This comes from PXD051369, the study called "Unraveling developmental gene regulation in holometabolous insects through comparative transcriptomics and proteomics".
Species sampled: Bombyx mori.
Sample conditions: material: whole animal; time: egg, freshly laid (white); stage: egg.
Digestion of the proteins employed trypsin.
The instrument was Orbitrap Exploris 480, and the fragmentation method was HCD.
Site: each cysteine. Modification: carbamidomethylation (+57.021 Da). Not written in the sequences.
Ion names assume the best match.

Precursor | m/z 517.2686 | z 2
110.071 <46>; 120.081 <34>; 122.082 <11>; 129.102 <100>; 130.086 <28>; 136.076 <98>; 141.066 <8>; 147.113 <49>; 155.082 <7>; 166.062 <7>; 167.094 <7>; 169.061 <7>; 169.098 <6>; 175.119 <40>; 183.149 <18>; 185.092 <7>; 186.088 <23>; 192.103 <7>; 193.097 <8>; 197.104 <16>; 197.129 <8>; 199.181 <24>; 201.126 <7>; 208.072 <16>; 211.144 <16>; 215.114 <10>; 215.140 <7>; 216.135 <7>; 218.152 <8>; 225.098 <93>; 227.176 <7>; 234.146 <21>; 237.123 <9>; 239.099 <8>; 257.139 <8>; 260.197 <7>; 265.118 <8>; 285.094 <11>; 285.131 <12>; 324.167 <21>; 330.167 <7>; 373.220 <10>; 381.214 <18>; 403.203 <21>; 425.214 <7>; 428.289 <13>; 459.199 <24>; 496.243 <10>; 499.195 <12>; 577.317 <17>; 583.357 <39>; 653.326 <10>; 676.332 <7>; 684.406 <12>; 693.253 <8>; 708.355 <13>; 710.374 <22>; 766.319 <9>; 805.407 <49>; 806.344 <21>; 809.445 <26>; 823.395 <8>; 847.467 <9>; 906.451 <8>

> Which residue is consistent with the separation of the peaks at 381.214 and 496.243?
Between the peaks lies a gap of 115.029, matching aspartate (D), for which the residue mass is 115.027.

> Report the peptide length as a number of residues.
It contains 9 residues.

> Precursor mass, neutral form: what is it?
The m/z less the proton mass (1.00728), all multiplied by 2, is 1032.523 Da.

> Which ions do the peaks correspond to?
110.071: imm H
120.081: imm F
129.102: y1-H2O
130.086: y1-NH3
147.113: y1
197.104: a2
216.135: y2-H2O
225.098: b2
234.146: y2
324.167: b3
330.167: internal TLD
381.214: y3
425.214: b4
496.243: y4
653.326: b6
710.374: y6
809.445: y7

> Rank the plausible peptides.
- SHVTLDFSK 0.99
Probably co-isolated: KTPMAMLSR (2+, m/z 517.78): y1 175.119, y5 577.317, y6 708.355, y7 805.407, y8 906.451